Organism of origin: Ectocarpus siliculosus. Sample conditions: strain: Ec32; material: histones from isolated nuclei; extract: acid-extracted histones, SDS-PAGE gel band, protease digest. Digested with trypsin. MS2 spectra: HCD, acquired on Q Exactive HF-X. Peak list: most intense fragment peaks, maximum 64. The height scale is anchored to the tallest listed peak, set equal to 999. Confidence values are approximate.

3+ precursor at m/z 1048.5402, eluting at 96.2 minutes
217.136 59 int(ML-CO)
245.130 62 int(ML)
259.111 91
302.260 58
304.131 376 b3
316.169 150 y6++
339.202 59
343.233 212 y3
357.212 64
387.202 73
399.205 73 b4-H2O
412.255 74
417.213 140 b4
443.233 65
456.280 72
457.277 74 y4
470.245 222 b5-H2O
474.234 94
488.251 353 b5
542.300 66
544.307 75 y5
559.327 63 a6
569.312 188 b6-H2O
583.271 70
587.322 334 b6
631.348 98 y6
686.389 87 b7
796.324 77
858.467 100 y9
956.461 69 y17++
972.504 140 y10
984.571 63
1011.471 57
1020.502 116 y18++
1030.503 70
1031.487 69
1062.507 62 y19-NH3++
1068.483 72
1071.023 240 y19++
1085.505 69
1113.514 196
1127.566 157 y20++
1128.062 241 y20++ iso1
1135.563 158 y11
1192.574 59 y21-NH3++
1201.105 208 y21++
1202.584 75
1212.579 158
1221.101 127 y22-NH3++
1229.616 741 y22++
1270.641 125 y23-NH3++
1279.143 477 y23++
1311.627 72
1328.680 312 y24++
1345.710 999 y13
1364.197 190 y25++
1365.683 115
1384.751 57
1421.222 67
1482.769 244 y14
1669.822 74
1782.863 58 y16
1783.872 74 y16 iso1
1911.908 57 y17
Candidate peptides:
#1 TAMLAVVGFLTQENWHPLYNGGLSSNPVK [99%]
Precursor error: +2.5 ppm | Intensity explained: 78% | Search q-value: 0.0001 | Neutral mass: 3142.599 Da | Residues the ladder does not order: T1-M3, N14-W15, P17-L18, G21-L23, P27-K29